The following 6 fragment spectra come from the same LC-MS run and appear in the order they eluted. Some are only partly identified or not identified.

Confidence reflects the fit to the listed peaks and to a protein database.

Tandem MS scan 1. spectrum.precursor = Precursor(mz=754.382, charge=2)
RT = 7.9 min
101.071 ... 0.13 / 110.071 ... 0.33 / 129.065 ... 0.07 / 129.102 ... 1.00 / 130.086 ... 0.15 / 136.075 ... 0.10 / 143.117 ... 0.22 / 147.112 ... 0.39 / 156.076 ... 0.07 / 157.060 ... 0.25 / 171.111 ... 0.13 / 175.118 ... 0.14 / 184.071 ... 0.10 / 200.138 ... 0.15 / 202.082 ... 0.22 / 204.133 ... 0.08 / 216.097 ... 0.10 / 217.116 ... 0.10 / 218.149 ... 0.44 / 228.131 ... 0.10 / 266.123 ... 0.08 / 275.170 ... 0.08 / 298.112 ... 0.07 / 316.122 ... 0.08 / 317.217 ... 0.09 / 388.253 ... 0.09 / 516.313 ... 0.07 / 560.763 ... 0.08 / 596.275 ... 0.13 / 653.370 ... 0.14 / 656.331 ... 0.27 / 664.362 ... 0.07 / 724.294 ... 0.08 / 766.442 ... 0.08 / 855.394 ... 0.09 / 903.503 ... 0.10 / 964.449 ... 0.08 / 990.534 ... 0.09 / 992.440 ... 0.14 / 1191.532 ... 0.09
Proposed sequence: (cam)-GSNTTSHLHQAVAK
ID confidence: likely, 75%
Measured neutral mass: 1506.749 Da
Peak assignments:
129.102 y1-H2O
218.149 y2
147.112 y1
110.071 imm H
143.117 AV-CO internal
202.082 b2
130.086 y1-NH3
200.138 y2-H2O
653.370 y6
992.440 b9
101.071 imm Q
171.111 AV internal
596.275 b11^2
184.071 b2-H2O
903.503 y8
216.097 NT internal
1191.532 b11
855.394 b8
990.534 y9
317.217 y3
388.253 y4
266.123 HQ internal
724.294 b7-H2O
560.763 b10^2
964.449 a9
766.442 y7
316.122 b3
298.112 b3-H2O
516.313 y5

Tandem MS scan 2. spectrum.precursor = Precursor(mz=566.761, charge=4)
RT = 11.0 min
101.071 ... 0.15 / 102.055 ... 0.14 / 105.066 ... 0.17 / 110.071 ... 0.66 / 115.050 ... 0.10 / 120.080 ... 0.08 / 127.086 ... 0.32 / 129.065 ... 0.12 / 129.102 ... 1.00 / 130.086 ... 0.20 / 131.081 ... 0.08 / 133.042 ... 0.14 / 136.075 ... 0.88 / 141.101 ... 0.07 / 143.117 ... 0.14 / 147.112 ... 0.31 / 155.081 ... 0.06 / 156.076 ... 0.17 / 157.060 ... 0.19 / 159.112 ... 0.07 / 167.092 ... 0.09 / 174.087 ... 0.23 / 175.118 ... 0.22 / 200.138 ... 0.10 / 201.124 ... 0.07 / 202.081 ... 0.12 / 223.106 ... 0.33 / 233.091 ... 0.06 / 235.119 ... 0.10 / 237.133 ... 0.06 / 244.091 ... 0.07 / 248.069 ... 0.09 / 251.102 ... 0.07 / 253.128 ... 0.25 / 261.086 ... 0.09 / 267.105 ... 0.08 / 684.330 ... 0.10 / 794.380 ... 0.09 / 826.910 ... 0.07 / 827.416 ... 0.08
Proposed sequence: NSYSC(cam)SVVHEGLHNHH(cam)TTK
ID confidence: unlikely, 15%
Other contenders: NSYSC(cam)SVVHEGLHNH(cam)HTTK - unlikely, 15%
The peaks do not settle the modification site.
Measured neutral mass: 2263.015 Da
Peak assignments (top candidate):
129.102 y1-H2O
136.075 imm Y
110.071 imm H
147.112 y1
174.087 a2
130.086 y1-NH3
102.055 imm E
133.042 imm C(cam)
202.081 b2
684.330 y11^2
794.380 y6
827.416 y14^2 iso1
826.910 y14^2

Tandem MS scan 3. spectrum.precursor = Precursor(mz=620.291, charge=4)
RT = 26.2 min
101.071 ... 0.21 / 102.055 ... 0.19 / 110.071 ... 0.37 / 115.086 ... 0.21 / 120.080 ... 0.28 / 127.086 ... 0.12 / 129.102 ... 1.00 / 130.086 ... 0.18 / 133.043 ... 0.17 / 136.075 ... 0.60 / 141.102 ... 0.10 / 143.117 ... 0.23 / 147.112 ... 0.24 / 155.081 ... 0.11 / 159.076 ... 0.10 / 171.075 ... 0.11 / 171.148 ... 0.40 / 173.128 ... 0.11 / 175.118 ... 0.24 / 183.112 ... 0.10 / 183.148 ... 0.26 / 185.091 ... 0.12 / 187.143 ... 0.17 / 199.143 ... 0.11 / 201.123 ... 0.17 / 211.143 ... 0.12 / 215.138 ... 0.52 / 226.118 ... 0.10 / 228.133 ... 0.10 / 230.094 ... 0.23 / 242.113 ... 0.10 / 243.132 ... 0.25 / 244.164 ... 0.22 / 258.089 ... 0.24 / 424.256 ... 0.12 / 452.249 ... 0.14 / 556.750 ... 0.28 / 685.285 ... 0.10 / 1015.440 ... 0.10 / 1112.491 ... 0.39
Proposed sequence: LEPSGPISTINPC(cam)PPC(cam)KEC(cam)H(cam)K
ID confidence: unlikely, 25%
Other contenders: LEPSGPISTINPC(cam)PPC(cam)KE(cam)C(cam)HK - unlikely, 5%; LEPSGPISTINPC(cam)PPC(cam)K(cam)EC(cam)HK - unlikely, 5%
The peaks do not settle the modification site.
Measured neutral mass: 2477.135 Da
Peak assignments (top candidate):
129.102 y1-H2O
215.138 a2
1112.491 y8
110.071 imm H
556.750 y8^2
243.132 b2
147.112 y1
102.055 imm E
130.086 y1-NH3
133.043 imm C(cam)
452.249 PSGPI internal
685.285 y10^2
1015.440 y7
242.113 PSG internal

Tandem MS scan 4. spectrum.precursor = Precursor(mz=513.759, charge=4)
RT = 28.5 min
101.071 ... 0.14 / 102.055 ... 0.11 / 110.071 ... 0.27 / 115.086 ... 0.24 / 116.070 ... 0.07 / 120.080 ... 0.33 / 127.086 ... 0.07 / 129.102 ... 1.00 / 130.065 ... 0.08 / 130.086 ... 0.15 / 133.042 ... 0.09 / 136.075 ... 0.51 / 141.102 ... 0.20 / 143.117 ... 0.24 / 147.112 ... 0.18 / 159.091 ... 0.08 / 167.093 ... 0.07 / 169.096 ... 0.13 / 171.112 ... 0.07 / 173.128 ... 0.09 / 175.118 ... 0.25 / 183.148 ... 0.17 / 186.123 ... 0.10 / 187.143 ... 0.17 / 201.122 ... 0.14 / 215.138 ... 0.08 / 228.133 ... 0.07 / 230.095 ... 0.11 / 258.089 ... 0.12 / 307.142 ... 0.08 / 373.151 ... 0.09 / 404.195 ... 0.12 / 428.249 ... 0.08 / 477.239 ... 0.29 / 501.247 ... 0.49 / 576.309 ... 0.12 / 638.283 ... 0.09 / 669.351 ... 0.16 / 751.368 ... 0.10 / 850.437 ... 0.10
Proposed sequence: (cam)-KLEPSGPISTINPC(cam)PPC(cam)K
ID confidence: unlikely, 35%
Measured neutral mass: 2051.007 Da
Peak assignments:
129.102 y1-H2O
501.247 y4
141.102 b2-H2O^2
147.112 y1
669.351 b6
130.086 y1-NH3
404.195 y3
102.055 imm E
186.123 b1
133.042 imm C(cam)
307.142 y2
428.249 b3

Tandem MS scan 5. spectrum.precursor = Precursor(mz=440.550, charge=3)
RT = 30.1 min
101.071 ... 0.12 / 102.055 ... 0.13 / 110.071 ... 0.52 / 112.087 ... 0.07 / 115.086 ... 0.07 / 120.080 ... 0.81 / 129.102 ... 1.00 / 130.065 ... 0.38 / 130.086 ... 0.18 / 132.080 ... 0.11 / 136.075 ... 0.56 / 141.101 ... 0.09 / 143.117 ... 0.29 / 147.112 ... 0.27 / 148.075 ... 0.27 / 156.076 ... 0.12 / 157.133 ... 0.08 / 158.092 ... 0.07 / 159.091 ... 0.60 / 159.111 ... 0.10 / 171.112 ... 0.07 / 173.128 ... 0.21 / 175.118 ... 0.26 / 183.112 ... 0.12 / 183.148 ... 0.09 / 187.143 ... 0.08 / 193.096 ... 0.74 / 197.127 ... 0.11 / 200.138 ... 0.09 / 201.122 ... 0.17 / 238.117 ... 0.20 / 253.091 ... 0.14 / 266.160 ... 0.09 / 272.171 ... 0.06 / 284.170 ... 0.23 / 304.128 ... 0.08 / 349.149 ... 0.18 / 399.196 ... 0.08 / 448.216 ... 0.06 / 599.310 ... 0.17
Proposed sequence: (cam)-YQVSWSLDHK
ID confidence: likely, 75%
Measured neutral mass: 1318.628 Da
Peak assignments:
129.102 y1-H2O
193.096 a1
159.091 imm W
136.075 imm Y
110.071 imm H
147.112 y1
284.170 y2
130.086 y1-NH3
349.149 b2
599.310 y5
101.071 imm Q
266.160 y2-H2O
399.196 y3
448.216 b3

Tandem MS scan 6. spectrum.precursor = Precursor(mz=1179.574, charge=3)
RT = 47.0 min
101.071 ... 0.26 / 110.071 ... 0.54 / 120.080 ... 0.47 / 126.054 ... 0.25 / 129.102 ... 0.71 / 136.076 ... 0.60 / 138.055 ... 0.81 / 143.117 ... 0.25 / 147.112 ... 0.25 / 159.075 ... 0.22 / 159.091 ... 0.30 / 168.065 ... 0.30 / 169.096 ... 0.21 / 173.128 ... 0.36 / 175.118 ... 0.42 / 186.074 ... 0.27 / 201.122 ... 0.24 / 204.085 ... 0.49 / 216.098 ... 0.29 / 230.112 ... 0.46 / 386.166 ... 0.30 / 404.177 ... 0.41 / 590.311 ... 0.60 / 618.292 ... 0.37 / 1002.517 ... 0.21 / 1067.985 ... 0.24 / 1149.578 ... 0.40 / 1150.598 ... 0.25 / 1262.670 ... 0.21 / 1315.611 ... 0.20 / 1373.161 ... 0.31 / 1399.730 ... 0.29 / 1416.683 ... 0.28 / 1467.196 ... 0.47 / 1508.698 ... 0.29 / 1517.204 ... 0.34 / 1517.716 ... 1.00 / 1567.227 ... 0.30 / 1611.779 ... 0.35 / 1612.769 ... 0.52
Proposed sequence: SSTGAVTTSN(deam)YANWVQEKPDHLFTGLIGGTNNR
ID confidence: unlikely, 30%
Other contenders: SSTGAVTTSNYAN(deam)WVQEKPDHLFTGLIGGTNNR - unlikely, 20%; SSTGAVTTSNYANWVQ(deam)EKPDHLFTGLIGGTNNR - unlikely, 10%
The peaks do not settle the modification site.
Measured neutral mass: 3535.700 Da
Peak assignments (top candidate):
1517.716 y27^2
136.076 imm Y
110.071 imm H
1612.769 y15 iso1
1467.196 y26^2
120.080 imm F
230.112 TGA internal
175.118 y1
404.177 b5
1149.578 y11
618.292 y6
173.128 VT-CO internal
1611.779 y15
1517.204 b29^2
1373.161 y24^2
159.091 imm W
1567.227 y28^2
386.166 b5-H2O
1508.698 b29-NH3^2
1399.730 y13
216.098 TN internal
1416.683 y25^2
101.071 imm Q
201.122 VT internal
159.075 TG internal
1262.670 y12
1002.517 y10

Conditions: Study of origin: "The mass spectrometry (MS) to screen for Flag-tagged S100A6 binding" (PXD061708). This one is from Homo sapiens. The study looks for proteins that bind S100A6, to find regulatory factors linked to S100A6 in Hutchinson-Gilford progeria syndrome (HGPS) senescence. Flag-tagged S100A6 was expressed in HEK-293T cells and immunoprecipitated with anti-Flag. The pull-down was compared with a Flag-only control by LC-MS/MS. Sample conditions: strain: HEK-293T; material: cell lysate; treatment: anti-Flag pull-down of Flag-S100A6; genotype: overexpression of Flag-S100A6; extract: anti-Flag immunoprecipitate, SDS-PAGE gel band. The protease here was trypsin. The spectra come from Q Exactive, and fragmentation was by HCD.